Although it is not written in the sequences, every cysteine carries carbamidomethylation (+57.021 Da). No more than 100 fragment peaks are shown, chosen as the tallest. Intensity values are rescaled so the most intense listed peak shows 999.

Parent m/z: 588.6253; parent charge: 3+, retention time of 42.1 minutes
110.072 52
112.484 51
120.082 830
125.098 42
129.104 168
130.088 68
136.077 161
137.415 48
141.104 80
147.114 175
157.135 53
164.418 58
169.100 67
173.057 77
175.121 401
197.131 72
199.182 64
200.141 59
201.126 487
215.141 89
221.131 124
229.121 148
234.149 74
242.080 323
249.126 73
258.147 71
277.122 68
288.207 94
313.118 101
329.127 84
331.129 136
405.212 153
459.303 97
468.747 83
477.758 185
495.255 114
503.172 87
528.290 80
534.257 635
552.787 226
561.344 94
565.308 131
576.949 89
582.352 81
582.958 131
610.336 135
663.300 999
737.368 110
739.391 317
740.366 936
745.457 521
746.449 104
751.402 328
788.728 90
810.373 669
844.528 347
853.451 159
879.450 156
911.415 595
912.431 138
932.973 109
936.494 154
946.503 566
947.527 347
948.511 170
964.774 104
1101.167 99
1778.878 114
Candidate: ERPQ[Deamidated]VELTFEETER
Assignment confidence: 99%
Alternative assignments: n/a
Mods: deamidation on Q4
Monoisotopic mass: 1762.8374 Da
Explained intensity: 50%
Bonds covered: 7 of 13
Order taken from the database: E1-E6, T12-E13
Peak identities: {"y(5)+": 663.30, "b(6)+": 740.37, "immonium F": 120.08, "y(6)+": 810.37, "y(4)+": 534.26, "y(7)+": 911.42, "int Q[Deamidated]V-CO": 201.13, "y(1)+": 175.12, "b(8)++": 477.76, "b(7)+": 853.45, "b(8)-H2O+": 936.49, "y(3)+": 405.21, "int Q[Deamidated]V": 229.12, "prec-NH3+++": 582.96, "int TF-CO": 221.13, "int LT": 215.14, "b(8)-H2O++": 468.75, "int TF": 249.13, "int LT-H2O": 197.13, "int FE": 277.12}

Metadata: Material from Homo sapiens was analysed. The digesting enzyme was trypsin. The technique used to fragment the peptides was HCD.